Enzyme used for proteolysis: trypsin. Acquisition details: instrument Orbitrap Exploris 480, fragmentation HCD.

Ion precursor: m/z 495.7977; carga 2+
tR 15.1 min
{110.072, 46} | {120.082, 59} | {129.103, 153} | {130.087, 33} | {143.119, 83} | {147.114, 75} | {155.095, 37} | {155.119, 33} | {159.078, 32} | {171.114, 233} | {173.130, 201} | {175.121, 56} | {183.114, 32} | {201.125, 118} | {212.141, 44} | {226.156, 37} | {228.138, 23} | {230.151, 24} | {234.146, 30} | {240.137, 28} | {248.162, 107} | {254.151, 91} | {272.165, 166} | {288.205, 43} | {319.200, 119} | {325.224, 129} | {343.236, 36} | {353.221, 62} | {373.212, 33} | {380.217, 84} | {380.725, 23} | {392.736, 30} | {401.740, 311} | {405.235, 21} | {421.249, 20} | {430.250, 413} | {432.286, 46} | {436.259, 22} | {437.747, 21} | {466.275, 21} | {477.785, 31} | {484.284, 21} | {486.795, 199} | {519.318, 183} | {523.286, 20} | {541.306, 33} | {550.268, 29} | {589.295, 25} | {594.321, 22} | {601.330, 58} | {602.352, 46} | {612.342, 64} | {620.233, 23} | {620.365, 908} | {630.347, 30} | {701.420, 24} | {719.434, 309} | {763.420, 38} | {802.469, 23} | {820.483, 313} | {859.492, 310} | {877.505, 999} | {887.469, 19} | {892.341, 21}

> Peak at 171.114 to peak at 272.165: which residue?
The observed gap, 101.051, agrees with the residue mass of threonine (T), 101.048.

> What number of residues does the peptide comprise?
10 amino acid residues.

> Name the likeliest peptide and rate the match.
IGTVTSLATK
Confidence in the match: very strong, 99%

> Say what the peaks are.
ion	m/z
y1-H2O	129.103
y1-NH3	130.087
a2	143.119
y1	147.114
int GT	159.078
b2	171.114
int TV-CO	173.130
int TV-H2O	183.114
int TV	201.125
y2-H2O	230.151
y2	248.162
b3-H2O	254.151
b3	272.165
y3	319.200
b4-H2O	353.221
int TSLA	373.212
y8-H2O²⁺	401.740
y9-H2O²⁺	430.250
y4	432.286
parent-H2O²⁺	486.795
y5	519.318
b6-H2O	541.306
y6-H2O	602.352
y6	620.365
y7-H2O	701.420
y7	719.434
y8-H2O	802.469
y8	820.483
y9-H2O	859.492
y9	877.505

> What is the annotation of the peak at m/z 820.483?
That peak, m/z 820.483, is y8: the last 8 residues (TVTSLATK), charge 1+.

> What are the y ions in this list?
y1, y2, y3, y4, y5, y6, y7, y8 and y9.

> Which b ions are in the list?
b2 and b3.

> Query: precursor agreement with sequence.
Since the calculated m/z is 495.7951, the error works out to +5.2 ppm.